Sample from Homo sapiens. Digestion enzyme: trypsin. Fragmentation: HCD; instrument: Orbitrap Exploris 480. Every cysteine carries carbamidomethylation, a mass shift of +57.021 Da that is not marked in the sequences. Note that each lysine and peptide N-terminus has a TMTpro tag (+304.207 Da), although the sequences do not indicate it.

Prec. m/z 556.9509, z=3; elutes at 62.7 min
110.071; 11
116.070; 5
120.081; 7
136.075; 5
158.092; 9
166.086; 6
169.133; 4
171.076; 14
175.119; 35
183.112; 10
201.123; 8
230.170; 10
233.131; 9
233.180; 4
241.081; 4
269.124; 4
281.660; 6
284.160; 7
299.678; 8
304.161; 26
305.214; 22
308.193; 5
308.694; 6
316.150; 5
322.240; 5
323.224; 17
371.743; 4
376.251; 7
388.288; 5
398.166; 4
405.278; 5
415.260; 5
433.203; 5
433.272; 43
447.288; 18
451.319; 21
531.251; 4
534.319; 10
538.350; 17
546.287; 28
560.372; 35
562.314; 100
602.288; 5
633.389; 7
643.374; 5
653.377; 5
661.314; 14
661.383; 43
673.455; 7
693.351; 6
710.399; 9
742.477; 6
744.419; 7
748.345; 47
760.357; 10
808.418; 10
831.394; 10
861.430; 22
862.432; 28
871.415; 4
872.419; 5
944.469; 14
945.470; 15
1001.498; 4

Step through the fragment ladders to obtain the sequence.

Precursor neutral mass is 1667.831 Da (m/z 556.9509, charge state 3+).

y series, reading in from the C-terminus, initial value water plus a proton (19.018):
y1 175.119: +156.101 = R
y2 304.161: +129.042 = E
y3 433.203: +129.042 = E
y4 546.287: +113.084 = L/I
y5 661.314: +115.027 = D
y6 748.345: +87.031 = S
y7 861.430: +113.085 = L/I
The gap from the last y ion to the whole peptide (MH+) is 807.41, which corresponds to residues not identified by this step

b ladder from the N-terminus, baseline proton = 1.007:
b1 433.272: +432.265 = Q with the terminal +304.21
b2 562.314: +129.042 = E
b3 661.383: +99.069 = V
b4 808.418: +147.035 = M(+15.99)

The matching sequence is QEVM(+15.99)ISDLEER, which has a calculated mass of 1667.836 Da. Telling L from I takes more than these masses.

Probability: 99%
Labelled peaks: b2 at 562.314, y6 at 748.345, b1 at 433.272, b3 at 661.383, y1 at 175.119, y4 at 546.287, y2 at 304.161, y7 at 861.430, tag ion at 305.214, y8-CH4SO isotope at 945.470, y8-CH4SO at 944.469, y5 at 661.314, b4 at 808.418, a2 at 534.319, internal IS-H2O at 183.112, y1-NH3 at 158.092, internal IS at 201.123, b4-CH4SO at 744.419, a3 at 633.389, b3-H2O at 643.374, y3 at 433.203, internal ISD at 316.150, a1 at 405.278